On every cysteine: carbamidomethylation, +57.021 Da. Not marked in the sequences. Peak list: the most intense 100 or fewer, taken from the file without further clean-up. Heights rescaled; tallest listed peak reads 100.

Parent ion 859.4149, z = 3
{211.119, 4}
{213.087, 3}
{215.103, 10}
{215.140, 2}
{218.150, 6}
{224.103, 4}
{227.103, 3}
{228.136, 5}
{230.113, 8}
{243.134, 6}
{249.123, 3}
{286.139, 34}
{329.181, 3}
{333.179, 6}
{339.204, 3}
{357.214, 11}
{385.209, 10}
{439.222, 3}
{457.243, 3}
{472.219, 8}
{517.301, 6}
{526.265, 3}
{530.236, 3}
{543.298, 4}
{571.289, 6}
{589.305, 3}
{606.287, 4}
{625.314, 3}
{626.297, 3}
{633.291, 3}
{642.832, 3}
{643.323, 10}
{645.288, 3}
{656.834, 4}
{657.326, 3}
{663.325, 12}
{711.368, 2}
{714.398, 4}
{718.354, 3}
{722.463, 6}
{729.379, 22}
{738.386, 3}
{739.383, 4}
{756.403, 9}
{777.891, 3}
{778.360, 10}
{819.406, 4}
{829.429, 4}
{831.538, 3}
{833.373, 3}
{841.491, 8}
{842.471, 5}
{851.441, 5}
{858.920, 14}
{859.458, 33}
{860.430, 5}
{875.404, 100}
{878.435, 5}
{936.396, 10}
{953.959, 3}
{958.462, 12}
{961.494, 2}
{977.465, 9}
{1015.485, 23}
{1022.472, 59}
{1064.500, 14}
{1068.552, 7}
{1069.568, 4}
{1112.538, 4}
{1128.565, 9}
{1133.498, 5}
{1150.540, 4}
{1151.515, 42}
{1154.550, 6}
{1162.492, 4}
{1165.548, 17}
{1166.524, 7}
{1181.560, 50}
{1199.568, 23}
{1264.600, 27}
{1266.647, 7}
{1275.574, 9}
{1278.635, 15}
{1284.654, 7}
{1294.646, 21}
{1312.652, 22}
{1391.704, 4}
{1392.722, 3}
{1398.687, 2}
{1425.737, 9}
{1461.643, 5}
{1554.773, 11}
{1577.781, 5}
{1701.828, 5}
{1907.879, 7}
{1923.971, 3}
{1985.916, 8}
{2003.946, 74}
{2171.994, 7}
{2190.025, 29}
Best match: ARPLFEDEGPSIIEFPDNCTIR
How sure: 99%
Runners-up: none close
Modified residues: only the fixed ones
Molecular formula: C113H174N30O37S
Precursor error: -5.7 ppm
Cleavages seen: 10 of 21
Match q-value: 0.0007
Identified fragments: 211.12 (b2-17), 213.09 (int(PD)), 215.14 (int(TI)), 243.13 (int(IE)), 656.83 (b12^2), 663.33 (y5), 714.40 (b6), 777.89 (b14^2), 875.40 (y7), 958.46 (b8), 1015.49 (b9), 1022.47 (y8), 1112.54 (b10), 1133.50 (y9-18), 1151.52 (y9), 1181.56 (b11-18), 1199.57 (b11), 1264.60 (y10), 1284.65 (a12), 1294.65 (b12-18), 1312.65 (b12), 1425.74 (b13), 1554.77 (b14)

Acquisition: The specimen is from Arabidopsis thaliana. Experimental condition: strain: Col-0; material: root; treatment: biotin 150 µM, 1 h; extract: streptavidin pull-down of biotinylated proteins. Digested with trypsin. Measurements were performed with Q Exactive HF as the instrument. These are deconvoluted peaks, so an ion of higher charge, the precursor included, can appear at its 1+ m/z.